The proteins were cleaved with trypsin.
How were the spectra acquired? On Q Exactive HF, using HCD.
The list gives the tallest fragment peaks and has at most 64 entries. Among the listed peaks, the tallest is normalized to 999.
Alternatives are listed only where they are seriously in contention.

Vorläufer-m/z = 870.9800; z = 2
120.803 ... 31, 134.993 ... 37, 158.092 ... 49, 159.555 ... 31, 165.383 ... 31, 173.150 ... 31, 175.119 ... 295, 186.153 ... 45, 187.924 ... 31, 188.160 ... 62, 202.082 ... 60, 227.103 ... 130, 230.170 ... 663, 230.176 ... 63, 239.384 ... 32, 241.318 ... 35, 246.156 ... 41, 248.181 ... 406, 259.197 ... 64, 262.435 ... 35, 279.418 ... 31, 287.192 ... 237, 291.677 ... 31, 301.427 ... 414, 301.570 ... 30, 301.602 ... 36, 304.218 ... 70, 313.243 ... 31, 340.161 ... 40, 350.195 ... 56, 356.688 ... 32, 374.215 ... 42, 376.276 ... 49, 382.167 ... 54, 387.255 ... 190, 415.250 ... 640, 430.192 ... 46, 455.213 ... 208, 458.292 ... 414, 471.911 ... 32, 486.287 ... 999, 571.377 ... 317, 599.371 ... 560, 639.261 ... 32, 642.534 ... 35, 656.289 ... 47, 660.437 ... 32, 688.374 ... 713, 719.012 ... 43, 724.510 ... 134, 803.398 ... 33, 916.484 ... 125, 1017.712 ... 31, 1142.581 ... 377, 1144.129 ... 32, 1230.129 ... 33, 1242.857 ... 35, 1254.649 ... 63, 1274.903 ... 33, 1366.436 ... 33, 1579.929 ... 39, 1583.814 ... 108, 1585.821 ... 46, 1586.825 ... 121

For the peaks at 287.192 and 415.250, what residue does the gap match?
The gap is 128.058, which matches glutamine (Q), residue mass 128.059.

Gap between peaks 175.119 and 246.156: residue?
The gap is 71.037, which matches alanine (A), residue mass 71.037.

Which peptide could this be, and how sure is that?
1. [TMT6plex]-GQAIPELDSNLQAR: 99%

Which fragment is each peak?
175.119 = y1 | 246.156 = y2 | 374.215 = y3 | 688.374 = y6 | 803.398 = y7 | 916.484 = y8 | 1142.581 = y10 | 287.192 = b1 | 415.250 = b2 | 486.287 = b3 | 599.371 = b4 | 1254.649 = b10 | 158.092 = y1-17 | 259.197 = a1 | 387.255 = a2 | 458.292 = a3 | 571.377 = a4 | 202.082 = int(SN) | 227.103 = int(PE) | 430.192 = int(LDSN) | 455.213 = int(PELD) | 656.289 = int(PELDSN) | 230.170 = cleaved tag